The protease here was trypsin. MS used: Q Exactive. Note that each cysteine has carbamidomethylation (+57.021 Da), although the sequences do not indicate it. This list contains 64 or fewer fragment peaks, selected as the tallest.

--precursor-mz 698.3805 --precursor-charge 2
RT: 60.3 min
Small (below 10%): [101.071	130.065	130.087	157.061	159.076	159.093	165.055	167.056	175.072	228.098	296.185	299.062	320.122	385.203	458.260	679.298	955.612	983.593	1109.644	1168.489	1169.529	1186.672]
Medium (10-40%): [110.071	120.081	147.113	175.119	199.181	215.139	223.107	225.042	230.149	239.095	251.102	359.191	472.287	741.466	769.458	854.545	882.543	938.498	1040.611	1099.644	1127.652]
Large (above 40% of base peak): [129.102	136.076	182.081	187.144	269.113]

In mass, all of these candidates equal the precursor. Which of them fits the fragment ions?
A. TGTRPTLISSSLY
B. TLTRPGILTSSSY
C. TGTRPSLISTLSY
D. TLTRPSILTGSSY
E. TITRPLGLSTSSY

Best fit: D
Matching b and y ions: 2 for A, 6 for B, 4 for C, 9 for D and 6 for E.

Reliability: very strong, 99%
Marked peaks: 136.076 = Y immonium | 157.061 = SS-18 internal | 159.076 = TG internal | 175.072 = SS internal | 182.081 = y1 | 187.144 = a2 | 215.139 = b2 | 251.102 = y2-18 | 269.113 = y2 | 359.191 = LTGS internal | 472.287 = b4 | 741.466 = a7 | 769.458 = b7 | 854.545 = a8 | 882.543 = b8 | 983.593 = b9 | 1040.611 = b10 | 1099.644 = a11 | 1109.644 = b11-18 | 1127.652 = b11